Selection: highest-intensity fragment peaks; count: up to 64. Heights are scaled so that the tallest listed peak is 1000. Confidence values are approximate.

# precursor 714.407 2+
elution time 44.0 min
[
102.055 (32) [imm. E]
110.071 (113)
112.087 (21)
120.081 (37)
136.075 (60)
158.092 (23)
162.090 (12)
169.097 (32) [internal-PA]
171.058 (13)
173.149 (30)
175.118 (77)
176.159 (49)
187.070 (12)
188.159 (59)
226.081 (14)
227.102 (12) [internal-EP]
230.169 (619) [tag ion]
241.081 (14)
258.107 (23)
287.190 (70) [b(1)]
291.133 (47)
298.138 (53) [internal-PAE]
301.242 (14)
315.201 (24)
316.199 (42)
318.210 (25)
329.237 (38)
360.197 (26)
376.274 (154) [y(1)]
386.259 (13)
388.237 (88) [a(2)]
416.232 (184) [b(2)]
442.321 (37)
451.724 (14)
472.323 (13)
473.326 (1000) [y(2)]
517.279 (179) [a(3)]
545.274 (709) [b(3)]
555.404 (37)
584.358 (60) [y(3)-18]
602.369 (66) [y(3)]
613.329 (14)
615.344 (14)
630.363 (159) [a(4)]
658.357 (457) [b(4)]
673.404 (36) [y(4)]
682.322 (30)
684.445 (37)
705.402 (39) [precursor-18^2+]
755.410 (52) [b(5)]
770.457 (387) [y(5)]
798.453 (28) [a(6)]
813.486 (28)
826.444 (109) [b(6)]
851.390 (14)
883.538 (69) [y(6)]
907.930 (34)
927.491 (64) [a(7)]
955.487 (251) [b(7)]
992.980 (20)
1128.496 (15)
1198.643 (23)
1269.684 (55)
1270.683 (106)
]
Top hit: (tmt)-GEELPAEPK(tmt)
Probability: 99%
Formula: C58[13C]8H108N12[15N]2O20
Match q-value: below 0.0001

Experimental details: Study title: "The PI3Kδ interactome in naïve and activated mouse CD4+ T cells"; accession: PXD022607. The sample analysed here came from Mus musculus. Recorded for this sample: material: CD4+ T cell blasts; extract: streptavidin affinity purification; mixed: p110δ-AviTag vs control pull-down, unstimulated vs TCR-stimulated. Cleavage enzyme: trypsin. Fragmentation by HCD; spectra measured on Q Exactive Plus.